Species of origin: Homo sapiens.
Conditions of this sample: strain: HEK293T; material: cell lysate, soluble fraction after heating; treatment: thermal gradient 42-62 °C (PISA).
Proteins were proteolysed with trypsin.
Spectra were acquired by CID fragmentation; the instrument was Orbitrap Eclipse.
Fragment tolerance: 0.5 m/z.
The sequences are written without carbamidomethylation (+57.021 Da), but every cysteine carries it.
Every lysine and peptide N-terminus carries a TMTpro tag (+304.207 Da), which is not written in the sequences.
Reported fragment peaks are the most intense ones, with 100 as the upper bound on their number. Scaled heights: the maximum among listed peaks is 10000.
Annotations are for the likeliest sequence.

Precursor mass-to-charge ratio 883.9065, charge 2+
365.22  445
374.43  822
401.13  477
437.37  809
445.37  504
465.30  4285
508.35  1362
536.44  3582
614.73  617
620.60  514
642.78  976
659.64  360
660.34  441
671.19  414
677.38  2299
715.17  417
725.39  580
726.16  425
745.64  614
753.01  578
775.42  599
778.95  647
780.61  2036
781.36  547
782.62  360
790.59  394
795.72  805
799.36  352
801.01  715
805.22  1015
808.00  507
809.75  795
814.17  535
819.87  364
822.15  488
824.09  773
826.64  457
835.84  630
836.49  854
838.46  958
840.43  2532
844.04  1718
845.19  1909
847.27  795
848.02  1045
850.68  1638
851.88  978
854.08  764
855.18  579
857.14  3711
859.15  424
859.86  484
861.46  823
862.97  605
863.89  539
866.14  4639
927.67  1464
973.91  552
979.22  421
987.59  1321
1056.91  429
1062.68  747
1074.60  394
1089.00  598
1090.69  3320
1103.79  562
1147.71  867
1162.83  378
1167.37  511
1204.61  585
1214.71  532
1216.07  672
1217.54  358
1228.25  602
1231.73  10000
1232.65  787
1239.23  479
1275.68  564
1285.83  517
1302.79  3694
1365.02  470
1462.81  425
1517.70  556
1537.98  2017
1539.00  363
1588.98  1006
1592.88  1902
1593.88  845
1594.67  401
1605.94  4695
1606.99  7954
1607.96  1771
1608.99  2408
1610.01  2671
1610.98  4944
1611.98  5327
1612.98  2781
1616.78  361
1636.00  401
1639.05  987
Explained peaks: y7 (677.38); y8 (840.43); y9 (987.59); y11 (1231.73); y12 (1302.79); b1 (465.30); b2 (536.44); b4 (780.61); b5 (927.67); b6 (1090.69); b7 (1147.71); b8 (1204.61); b12 (1592.88); y7-17 (660.34); y11-17 (1214.71); a1 (437.37); a2 (508.35); a6 (1062.68); y11 M+1 (1232.65); b12 M+1 (1593.88)
Possible peptides:
1) CAPFFYGGCGGNR (99%)
Chemical formula: C71[13C]7H112N20[15N]2O21S2; Error: -0.3 ppm; Intensity explained: 33%; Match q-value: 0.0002; From protein: Amyloid-beta precursor protein (APP, P05067); Protein positions: 316-328; Protein's organism: Homo sapiens; Precursor neutral mass: 1765.798 Da; Residues whose order the peaks leave open: P3-F4, C9-N12